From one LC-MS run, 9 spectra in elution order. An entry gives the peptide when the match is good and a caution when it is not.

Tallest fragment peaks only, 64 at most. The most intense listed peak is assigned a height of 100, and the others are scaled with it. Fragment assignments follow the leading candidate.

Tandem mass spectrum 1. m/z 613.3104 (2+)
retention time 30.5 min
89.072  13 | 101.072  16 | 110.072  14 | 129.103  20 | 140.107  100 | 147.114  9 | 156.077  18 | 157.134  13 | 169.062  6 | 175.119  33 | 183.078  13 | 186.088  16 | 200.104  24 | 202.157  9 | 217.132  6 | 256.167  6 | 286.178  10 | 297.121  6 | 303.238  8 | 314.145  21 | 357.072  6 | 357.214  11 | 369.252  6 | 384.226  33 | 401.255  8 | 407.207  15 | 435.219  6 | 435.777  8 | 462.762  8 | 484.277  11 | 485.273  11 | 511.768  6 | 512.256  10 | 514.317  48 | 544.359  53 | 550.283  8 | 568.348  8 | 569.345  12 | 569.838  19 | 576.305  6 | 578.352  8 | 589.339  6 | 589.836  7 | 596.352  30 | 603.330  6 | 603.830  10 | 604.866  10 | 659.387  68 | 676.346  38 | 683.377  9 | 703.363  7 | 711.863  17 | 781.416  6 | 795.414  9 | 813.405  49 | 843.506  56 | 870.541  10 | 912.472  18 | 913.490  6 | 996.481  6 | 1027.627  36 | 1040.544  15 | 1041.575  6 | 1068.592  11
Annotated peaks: [(175.119, "y1 +R"), (676.346, "y5"), (813.405, "y6 +H"), (407.207, "y6^2"), (912.472, "y7 +V"), (1040.544, "y8 +Q"), (186.088, "b2 +GQ"), (314.145, "b3 +Q"), (511.768, "y8-18^2"), (512.256, "y8-17^2"), (169.062, "b2-17"), (297.121, "b3-17"), (101.072, "Imm-Q"), (110.072, "Imm-H")]
Best match: GQQVHGK[Propionyl]MER
Chance of being right: 85%
Chemical formula: C50H84N18O16S
Explained intensity: 24%
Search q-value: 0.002
Protein: Starch-binding domain-containing protein 1 (STBD1, O95210)
Location: 244-253
Order not fixed by the main ion series: G1-Q2, G6-E9

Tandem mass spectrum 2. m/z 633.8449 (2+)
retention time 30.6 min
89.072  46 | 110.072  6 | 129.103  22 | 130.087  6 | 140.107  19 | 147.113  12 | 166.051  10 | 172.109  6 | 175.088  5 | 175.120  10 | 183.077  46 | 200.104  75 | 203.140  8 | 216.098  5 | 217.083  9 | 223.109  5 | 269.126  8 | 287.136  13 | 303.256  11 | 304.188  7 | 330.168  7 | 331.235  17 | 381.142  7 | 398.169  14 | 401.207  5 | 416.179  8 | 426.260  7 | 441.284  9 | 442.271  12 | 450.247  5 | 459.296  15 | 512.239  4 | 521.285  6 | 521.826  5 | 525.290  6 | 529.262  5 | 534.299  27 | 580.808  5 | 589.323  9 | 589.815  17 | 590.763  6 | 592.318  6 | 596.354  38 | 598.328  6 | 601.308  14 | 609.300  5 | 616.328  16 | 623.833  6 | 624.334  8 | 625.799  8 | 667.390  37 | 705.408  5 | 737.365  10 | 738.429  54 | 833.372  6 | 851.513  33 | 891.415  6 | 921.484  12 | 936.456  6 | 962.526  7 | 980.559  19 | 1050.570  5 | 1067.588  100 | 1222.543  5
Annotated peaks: [(147.113, "y1 +K"), (331.235, "y2 +K[Propionyl]"), (459.296, "y3 +Q"), (596.354, "y4 +H"), (667.390, "y5 +A"), (738.429, "y6 +A"), (851.513, "y7 +L"), (426.260, "y7^2"), (980.559, "y8 +E"), (1067.588, "y9 +S"), (534.299, "y9^2"), (598.328, "y10^2 +Q"), (200.104, "b2 +AQ"), (287.136, "b3 +S"), (416.179, "b4 +E"), (529.262, "b5 +L"), (936.456, "b9"), (129.103, "y1-18"), (130.087, "y1-17"), (441.284, "y3-18"), (442.271, "y3-17"), (1050.570, "y9-17"), (525.290, "y9-18^2"), (589.323, "y10-18^2"), (589.815, "y10-17^2"), (183.077, "b2-17"), (269.126, "b3-18"), (398.169, "b4-18"), (512.239, "b5-17"), (172.109, "a2"), (216.098, "internal QS"), (217.083, "internal SE"), (330.168, "internal SEL"), (401.207, "internal SELA"), (450.247, "internal HQK[Propionyl]"), (521.285, "internal AHQK[Propionyl]"), (110.072, "Imm-H")]
Best match: AQSELAAHQK[Propionyl]K
Chance of being right: 90%
Chemical formula: C54H91N17O18
Explained intensity: 73%
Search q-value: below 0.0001
Protein: Proteasome subunit alpha type-1 (PSMA1, P25786)
Location: 52-62
Order not fixed by the main ion series: none

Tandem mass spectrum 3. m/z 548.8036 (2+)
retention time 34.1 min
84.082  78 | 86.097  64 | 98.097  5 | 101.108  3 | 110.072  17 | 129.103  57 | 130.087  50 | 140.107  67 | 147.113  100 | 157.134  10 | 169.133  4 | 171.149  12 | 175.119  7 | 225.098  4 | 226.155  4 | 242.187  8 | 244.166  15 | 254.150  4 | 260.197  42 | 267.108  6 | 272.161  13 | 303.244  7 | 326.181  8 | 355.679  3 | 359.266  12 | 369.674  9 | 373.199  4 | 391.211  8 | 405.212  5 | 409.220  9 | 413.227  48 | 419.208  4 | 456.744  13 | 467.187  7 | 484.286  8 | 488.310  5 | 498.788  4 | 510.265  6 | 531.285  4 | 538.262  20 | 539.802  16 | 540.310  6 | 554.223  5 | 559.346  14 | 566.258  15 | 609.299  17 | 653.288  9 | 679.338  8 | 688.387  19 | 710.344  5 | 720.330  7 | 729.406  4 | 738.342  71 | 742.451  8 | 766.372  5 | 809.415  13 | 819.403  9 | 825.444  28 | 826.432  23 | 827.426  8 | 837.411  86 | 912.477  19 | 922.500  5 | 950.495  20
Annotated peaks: [(147.113, "y1 +K"), (260.197, "y2 +L"), (359.266, "y3 +V"), (488.310, "y4 +E"), (559.346, "y5 +A"), (688.387, "y6 +E"), (825.444, "y7 +H"), (413.227, "y7^2"), (912.477, "y8 +S"), (456.744, "y8^2"), (272.161, "b2 +K[Propionyl]S"), (409.220, "b3 +H"), (538.262, "b4 +E"), (609.299, "b5 +A"), (738.342, "b6 +E"), (369.674, "b6^2"), (837.411, "b7 +V"), (419.208, "b7^2"), (950.495, "b8 +L"), (129.103, "y1-18"), (130.087, "y1-17"), (242.187, "y2-18"), (254.150, "b2-18"), (391.211, "b3-18"), (720.330, "b6-18"), (819.403, "b7-18"), (157.134, "a1"), (244.166, "a2"), (510.265, "a4"), (710.344, "a6"), (809.415, "a7"), (922.500, "a8"), (539.802, "precursor-18^2"), (225.098, "internal SH"), (267.108, "internal HE"), (467.187, "internal HEAE"), (84.082, "Imm-K-17"), (86.097, "Imm-L/I"), (101.108, "Imm-K"), (110.072, "Imm-H")]
Best match: K[Propionyl]SHEAEVLK
Chance of being right: 50%
Close rivals: [Propionyl]-KSHEAEVLK 35%
The peaks do not settle the modification site.
Protein: Stathmin (STMN1, P16949)
Location: 62-70

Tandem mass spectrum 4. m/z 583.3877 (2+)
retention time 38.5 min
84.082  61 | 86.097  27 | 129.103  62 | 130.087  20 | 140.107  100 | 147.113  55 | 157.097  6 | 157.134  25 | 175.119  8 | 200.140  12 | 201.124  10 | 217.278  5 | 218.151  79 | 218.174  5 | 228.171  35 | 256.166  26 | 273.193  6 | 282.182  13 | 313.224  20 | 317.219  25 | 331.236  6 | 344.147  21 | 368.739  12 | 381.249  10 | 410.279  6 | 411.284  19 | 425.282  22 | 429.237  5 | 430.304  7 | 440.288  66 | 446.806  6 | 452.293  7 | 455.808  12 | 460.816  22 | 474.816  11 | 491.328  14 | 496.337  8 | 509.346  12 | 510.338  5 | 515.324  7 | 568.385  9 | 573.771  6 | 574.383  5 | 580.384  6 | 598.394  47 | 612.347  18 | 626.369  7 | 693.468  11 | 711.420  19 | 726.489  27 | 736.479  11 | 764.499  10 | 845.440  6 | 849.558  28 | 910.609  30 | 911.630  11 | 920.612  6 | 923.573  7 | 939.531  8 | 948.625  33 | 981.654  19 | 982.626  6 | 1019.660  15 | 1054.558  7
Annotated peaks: [(147.113, "y1 +K"), (218.151, "y2 +A"), (317.219, "y3 +V"), (430.304, "y4 +L"), (598.394, "y6 +PA"), (726.489, "y7 +K"), (910.609, "y8 +K[Propionyl]"), (455.808, "y8^2"), (981.654, "y9 +A"), (491.328, "y9^2"), (256.166, "b2 +K[Propionyl]A"), (440.288, "b3 +K[Propionyl]"), (568.385, "b4 +K"), (736.479, "b6 +PA"), (368.739, "b6^2"), (849.558, "b7 +L"), (425.282, "b7^2"), (948.625, "b8 +V"), (474.816, "b8^2"), (1019.660, "b9 +A"), (510.338, "b9^2"), (129.103, "y1-18"), (130.087, "y1-17"), (200.140, "y2-18"), (201.124, "y2-17"), (157.134, "a1"), (228.171, "a2"), (574.383, "precursor-18^2"), (282.182, "internal PAL"), (313.224, "internal K[Propionyl]K"), (381.249, "internal PALV"), (410.279, "internal K[Propionyl]KP"), (84.082, "Imm-K-17"), (86.097, "Imm-L/I")]
Best match: K[Propionyl]AK[Propionyl]KPALVAK
Chance of being right: 70%
Close rivals: [Propionyl]-KAK[Propionyl]KPALVAK 20%
The peaks do not settle the modification site.

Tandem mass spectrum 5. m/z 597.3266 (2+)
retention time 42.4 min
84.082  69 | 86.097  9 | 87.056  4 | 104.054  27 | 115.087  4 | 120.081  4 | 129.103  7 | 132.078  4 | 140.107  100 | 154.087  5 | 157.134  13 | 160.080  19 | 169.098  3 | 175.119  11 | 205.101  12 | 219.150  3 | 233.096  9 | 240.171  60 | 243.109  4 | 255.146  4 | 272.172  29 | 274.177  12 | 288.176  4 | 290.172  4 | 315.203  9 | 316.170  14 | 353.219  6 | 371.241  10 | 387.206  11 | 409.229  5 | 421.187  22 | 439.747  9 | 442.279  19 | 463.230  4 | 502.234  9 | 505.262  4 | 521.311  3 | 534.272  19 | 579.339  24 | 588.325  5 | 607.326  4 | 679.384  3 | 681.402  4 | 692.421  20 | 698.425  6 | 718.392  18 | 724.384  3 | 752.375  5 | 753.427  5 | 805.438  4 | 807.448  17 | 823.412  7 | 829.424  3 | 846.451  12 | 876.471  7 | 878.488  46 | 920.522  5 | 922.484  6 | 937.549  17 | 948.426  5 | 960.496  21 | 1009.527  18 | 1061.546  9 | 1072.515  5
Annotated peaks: [(175.119, "y1 +R"), (272.172, "y2 +P"), (371.241, "y3 +V"), (442.279, "y4 +A"), (579.339, "y5 +H"), (290.172, "y5^2"), (692.421, "y6 +L"), (807.448, "y7 +D"), (878.488, "y8 +A"), (439.747, "y8^2"), (1009.527, "y9 +M"), (505.262, "y9^2"), (316.170, "b2 +K[Propionyl]M"), (387.206, "b3 +A"), (502.234, "b4 +D"), (752.375, "b6 +LH"), (823.412, "b7 +A"), (922.484, "b8 +V"), (255.146, "y2-17"), (157.134, "a1"), (288.176, "a2"), (724.384, "a6"), (588.325, "precursor-18^2"), (86.097, "Imm-L/I"), (104.054, "Imm-M")]
Best match: K[Propionyl]MADLHAVPR
Chance of being right: 90%
Chemical formula: C52H88N16O14S
Explained intensity: 39%
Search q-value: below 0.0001
Protein: Dihydropyrimidinase-related protein 3 (DPYSL3, Q14195)
Location: 487-496
Order not fixed by the main ion series: none

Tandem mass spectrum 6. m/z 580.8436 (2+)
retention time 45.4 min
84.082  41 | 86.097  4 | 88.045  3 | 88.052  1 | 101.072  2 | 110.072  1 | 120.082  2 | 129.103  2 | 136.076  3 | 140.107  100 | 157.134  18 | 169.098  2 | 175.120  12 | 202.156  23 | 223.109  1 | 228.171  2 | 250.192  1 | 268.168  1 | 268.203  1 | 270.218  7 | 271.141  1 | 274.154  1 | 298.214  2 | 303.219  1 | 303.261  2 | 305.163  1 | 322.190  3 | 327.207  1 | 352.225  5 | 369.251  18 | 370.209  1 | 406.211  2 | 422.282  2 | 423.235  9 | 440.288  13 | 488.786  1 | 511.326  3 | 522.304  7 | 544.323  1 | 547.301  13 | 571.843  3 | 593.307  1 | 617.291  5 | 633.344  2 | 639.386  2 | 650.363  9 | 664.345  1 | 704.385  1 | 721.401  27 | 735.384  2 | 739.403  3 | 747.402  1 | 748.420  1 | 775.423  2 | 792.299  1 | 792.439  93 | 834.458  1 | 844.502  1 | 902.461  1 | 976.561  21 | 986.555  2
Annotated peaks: [(175.120, "y1 +R"), (322.190, "y2 +F"), (423.235, "y3 +T"), (522.304, "y4 +V"), (650.363, "y5 +Q"), (721.401, "y6 +A"), (792.439, "y7 +A"), (976.561, "y8 +K[Propionyl]"), (488.786, "y8^2"), (369.251, "b2 +K[Propionyl]K[Propionyl]"), (440.288, "b3 +A"), (511.326, "b4 +A"), (639.386, "b5 +Q"), (305.163, "y2-17"), (406.211, "y3-17"), (633.344, "y5-17"), (352.225, "b2-17"), (157.134, "a1"), (571.843, "precursor-18^2"), (271.141, "internal AAQ"), (370.209, "internal AAQV"), (101.072, "Imm-Q"), (120.082, "Imm-F")]
Best match: K[Propionyl]K[Propionyl]AAQVTFR
Chance of being right: 85%
Chemical formula: C53H89N15O14
Explained intensity: 51%
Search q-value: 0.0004
Protein: Coiled-coil domain-containing protein 137 (CCDC137, Q6PK04)
Location: 87-95
Order not fixed by the main ion series: none

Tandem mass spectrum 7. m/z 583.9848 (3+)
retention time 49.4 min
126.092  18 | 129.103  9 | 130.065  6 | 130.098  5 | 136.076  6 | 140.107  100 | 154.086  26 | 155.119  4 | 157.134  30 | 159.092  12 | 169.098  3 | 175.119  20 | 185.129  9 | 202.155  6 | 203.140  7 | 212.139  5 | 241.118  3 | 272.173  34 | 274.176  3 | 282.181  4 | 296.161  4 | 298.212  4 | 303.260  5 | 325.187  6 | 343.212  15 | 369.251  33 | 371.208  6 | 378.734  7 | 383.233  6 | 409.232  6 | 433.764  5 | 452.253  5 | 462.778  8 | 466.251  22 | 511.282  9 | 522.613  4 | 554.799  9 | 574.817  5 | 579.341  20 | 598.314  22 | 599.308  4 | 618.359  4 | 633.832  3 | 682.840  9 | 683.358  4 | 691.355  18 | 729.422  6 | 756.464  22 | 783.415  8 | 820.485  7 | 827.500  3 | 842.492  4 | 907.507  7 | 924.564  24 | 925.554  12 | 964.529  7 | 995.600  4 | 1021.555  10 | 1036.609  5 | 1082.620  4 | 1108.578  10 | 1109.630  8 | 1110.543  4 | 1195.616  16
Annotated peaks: [(175.119, "y1 +R"), (272.173, "y2 +P"), (409.232, "y3 +H"), (466.251, "y4 +G"), (579.341, "y5 +L"), (820.485, "y7 +GK[Propionyl]"), (907.507, "y8 +S"), (964.529, "y9 +G"), (1021.555, "y10 +G"), (511.282, "y10^2"), (1108.578, "y11 +S"), (554.799, "y11^2"), (1195.616, "y12 +S"), (598.314, "y12^2"), (691.355, "y13^2 +W"), (783.415, "y14^2 +K[Propionyl]"), (522.613, "y14^3"), (185.129, "b2 +AL"), (369.251, "b3 +K[Propionyl]"), (682.840, "y13-17^2"), (157.134, "a2"), (298.212, "internal LK[Propionyl]"), (343.212, "internal K[Propionyl]W-28"), (371.208, "internal K[Propionyl]W"), (159.092, "Imm-W")]
Best match: ALK[Propionyl]WSSGGSGK[Propionyl]LGHPR
Chance of being right: 90%
Chemical formula: C78H124N24O22
Explained intensity: 49%
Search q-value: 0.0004
Protein: Golgi to ER traffic protein 4 homolog (GET4, Q7L5D6)
Location: 129-144
Order not fixed by the main ion series: A1-L2, G10-K11

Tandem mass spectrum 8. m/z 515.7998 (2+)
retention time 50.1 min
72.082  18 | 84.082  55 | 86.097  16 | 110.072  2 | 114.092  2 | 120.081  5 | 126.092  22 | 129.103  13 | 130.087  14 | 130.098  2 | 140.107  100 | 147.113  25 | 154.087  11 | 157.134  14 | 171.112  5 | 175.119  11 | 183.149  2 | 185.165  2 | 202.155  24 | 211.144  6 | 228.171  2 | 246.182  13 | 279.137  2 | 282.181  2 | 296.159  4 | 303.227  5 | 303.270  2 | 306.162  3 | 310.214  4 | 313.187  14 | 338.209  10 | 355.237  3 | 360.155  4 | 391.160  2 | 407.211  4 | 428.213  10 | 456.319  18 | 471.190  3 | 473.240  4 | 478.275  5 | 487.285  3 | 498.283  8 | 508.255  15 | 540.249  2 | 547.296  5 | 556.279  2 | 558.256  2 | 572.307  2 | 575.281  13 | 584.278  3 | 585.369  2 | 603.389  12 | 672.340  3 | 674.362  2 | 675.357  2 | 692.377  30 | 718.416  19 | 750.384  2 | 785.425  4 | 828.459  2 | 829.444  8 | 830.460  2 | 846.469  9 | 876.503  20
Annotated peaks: [(147.113, "y1 +K"), (246.182, "y2 +V"), (456.319, "y4 +PL"), (603.389, "y5 +F"), (718.416, "y6 +D"), (846.469, "y7 +Q"), (313.187, "b2 +K[Propionyl]Q"), (428.213, "b3 +D"), (575.281, "b4 +F"), (672.340, "b5 +P"), (785.425, "b6 +L"), (129.103, "y1-18"), (130.087, "y1-17"), (228.171, "y2-18"), (828.459, "y7-18"), (829.444, "y7-17"), (296.159, "b2-17"), (558.256, "b4-17"), (279.137, "b4-18^2"), (157.134, "a1"), (310.214, "internal PLV"), (360.155, "internal DFP"), (391.160, "internal QDF"), (473.240, "internal DFPL"), (72.082, "Imm-V"), (84.082, "Imm-K-17"), (86.097, "Imm-L/I"), (120.081, "Imm-F")]
Best match: K[Propionyl]QDFPLVK
Chance of being right: 65%
Close rivals: [Propionyl]-KQDFPLVK 25%
The peaks do not settle the modification site.
Protein: V-type proton ATPase subunit E 1 (ATP6V1E1, P36543)
Location: 138-145

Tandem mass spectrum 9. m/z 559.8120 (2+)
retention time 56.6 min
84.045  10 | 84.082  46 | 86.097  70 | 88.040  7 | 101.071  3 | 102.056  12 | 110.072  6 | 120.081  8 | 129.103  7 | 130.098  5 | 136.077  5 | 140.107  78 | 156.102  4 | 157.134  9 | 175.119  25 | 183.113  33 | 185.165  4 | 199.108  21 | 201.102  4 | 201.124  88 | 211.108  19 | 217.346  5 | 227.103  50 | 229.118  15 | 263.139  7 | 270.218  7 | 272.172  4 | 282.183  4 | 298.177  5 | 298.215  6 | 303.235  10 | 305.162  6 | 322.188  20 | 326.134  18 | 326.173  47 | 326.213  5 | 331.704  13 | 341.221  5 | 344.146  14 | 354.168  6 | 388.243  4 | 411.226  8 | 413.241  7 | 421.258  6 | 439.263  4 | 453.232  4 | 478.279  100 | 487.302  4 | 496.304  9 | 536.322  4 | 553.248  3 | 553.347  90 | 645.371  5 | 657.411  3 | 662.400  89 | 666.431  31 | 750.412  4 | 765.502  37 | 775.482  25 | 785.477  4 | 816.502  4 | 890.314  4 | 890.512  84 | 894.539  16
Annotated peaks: [(175.119, "y1 +R"), (322.188, "y2 +F"), (421.258, "y3 +V"), (478.279, "y4 +G"), (662.400, "y5 +K[Propionyl]"), (331.704, "y5^2"), (775.482, "y6 +I"), (388.243, "y6^2"), (890.512, "y7 +D"), (229.118, "b2 +EV"), (344.146, "b3 +D"), (305.162, "y2-17"), (645.371, "y5-17"), (211.108, "b2-18"), (326.134, "b3-18"), (102.056, "a1"), (201.124, "a2"), (270.218, "internal IK[Propionyl]-28"), (298.215, "internal IK[Propionyl]"), (341.221, "internal K[Propionyl]GV"), (413.241, "internal DIK[Propionyl]"), (84.045, "Imm-E-18"), (86.097, "Imm-L/I"), (88.040, "Imm-D"), (120.081, "Imm-F")]
Best match: EVDIK[Propionyl]GVFR
Chance of being right: 90%
Chemical formula: C51H83N13O15
Explained intensity: 53%
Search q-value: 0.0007
Protein: Sorbitol dehydrogenase (SORD, Q00796)
Location: 291-299
Order not fixed by the main ion series: E1-V2

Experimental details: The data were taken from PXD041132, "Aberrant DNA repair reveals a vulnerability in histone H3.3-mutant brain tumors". The sample is from Homo sapiens. The study asks how pediatric glioma histone H3.3 mutations (K27M, G34R, G34V) affect histone modifications alongside aberrant DNA repair. U2OS cells expressing SNAP-tagged wild-type or mutant H3.3 were extracted, and histone bands were profiled for post-translational modifications by label-free LC-MS/MS, with solvent blanks included. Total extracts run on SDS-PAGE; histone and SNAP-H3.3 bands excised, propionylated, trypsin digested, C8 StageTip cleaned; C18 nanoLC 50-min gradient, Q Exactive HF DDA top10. Experimental condition: strain: U2OS; material: cells (histone gel bands from total extract). The digestion used trypsin. Instrument: Q Exactive HF, HCD.